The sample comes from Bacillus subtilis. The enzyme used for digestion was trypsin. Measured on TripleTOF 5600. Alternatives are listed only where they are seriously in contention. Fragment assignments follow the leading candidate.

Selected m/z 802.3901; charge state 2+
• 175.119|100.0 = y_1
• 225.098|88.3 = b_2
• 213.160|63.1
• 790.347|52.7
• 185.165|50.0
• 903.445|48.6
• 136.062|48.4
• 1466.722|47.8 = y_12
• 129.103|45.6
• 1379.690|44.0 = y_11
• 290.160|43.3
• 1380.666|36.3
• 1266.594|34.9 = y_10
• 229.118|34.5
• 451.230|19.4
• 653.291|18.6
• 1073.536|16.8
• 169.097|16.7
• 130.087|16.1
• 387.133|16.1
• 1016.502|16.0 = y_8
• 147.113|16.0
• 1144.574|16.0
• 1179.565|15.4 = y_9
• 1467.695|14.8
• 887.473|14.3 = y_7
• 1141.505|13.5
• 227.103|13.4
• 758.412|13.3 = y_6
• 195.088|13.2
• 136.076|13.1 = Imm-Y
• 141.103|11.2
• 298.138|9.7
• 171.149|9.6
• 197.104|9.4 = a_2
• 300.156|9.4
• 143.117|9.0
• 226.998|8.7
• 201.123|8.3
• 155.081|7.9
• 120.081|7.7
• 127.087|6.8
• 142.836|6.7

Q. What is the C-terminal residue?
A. R = arginine.

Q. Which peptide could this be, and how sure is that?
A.
1. HSLSYEEQQLVDR: 0.99

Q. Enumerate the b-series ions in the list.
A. b2.

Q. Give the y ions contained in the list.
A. y1, y6, y7, y8, y9, y10, y11 and y12.

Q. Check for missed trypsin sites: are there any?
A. None present.

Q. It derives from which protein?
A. Protease HtpX homolog (htpX, O31657), residues 84 to 96.